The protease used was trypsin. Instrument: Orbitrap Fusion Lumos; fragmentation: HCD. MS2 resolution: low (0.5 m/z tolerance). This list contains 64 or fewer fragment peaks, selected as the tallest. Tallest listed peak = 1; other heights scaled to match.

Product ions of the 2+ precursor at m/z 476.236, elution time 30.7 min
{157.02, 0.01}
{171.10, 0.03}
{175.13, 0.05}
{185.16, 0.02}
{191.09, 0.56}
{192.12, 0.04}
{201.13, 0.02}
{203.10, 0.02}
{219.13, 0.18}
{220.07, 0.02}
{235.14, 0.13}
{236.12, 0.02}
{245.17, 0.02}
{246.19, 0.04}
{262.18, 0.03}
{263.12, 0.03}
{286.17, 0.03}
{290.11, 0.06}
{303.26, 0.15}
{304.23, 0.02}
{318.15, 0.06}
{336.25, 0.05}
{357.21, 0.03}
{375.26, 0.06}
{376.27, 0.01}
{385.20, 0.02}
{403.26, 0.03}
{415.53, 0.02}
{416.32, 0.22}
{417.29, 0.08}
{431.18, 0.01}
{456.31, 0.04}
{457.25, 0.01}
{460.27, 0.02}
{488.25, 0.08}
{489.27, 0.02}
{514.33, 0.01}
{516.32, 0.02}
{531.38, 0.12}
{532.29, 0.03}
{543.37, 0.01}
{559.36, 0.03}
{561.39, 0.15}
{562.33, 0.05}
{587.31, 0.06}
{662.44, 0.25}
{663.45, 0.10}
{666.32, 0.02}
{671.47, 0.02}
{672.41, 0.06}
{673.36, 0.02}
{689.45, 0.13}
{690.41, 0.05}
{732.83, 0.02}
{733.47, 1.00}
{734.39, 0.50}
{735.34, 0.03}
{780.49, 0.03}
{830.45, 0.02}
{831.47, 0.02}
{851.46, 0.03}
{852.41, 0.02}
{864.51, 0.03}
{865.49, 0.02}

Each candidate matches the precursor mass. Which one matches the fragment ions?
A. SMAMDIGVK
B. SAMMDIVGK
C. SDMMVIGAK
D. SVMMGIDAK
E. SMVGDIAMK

SMAMDIGVK, labeled A.

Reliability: 99%
Annotation:
m/z 733.47: y7
m/z 191.09: a2
m/z 734.39: y7 M+1
m/z 662.44: y6
m/z 416.32: y4
m/z 219.13: b2
m/z 303.26: y3
m/z 531.38: y5
m/z 663.45: y6 M+1
m/z 417.29: y4 M+1
m/z 290.11: b3
m/z 246.19: y2
m/z 532.29: y5 M+1
m/z 262.18: a3
m/z 403.26: b4-H2O
m/z 286.17: y3-NH3
m/z 864.51: y8
m/z 865.49: y8 M+1